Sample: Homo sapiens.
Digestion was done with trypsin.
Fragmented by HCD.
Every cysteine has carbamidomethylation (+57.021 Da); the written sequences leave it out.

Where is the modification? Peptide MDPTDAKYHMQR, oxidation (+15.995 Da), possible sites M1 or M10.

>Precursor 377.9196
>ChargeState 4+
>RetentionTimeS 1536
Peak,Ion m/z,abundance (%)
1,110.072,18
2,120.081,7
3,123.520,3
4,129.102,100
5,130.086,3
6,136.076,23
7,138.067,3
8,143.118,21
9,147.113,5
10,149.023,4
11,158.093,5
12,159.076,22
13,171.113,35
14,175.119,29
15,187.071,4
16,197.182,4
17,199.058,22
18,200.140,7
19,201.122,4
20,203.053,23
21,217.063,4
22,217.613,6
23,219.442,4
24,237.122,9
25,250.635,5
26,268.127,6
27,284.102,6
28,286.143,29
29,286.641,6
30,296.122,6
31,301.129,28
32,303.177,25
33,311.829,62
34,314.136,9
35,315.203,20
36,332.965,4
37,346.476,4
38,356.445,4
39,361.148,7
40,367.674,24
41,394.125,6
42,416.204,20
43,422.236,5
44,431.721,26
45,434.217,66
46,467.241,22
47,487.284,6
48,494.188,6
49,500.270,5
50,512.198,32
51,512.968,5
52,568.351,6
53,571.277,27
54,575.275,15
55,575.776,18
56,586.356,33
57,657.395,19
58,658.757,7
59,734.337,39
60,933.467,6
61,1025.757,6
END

Judged by y_7+++ at 311.829, y_3 at 434.217 and y_5 at 734.337, the fit is to M1 and not to M10. Site = M1; peptide = M[+15.9949]DPTDAKYHMQR.

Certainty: 0.99
Annotated peaks: 175.119 (y_1), 303.177 (y_2), 434.217 (y_3), 217.613 (y_3++), 571.277 (y_4), 286.143 (y_4++), 734.337 (y_5), 367.674 (y_5++), 431.721 (y_6++), 933.467 (y_7), 467.241 (y_7++), 311.829 (y_7+++), 575.275 (y_9++), 416.204 (y_10+++), 158.093 (y_1-NH3), 296.122 (b_3-CH4SO), 512.198 (b_5-CH4SO), 159.076 (internal DA-CO), 187.071 (internal DA), 200.140 (internal AK), 301.129 (internal YH), 314.136 (internal DPT), 110.072 (H immonium), 136.076 (Y immonium), 575.776 (y_9++ 13C)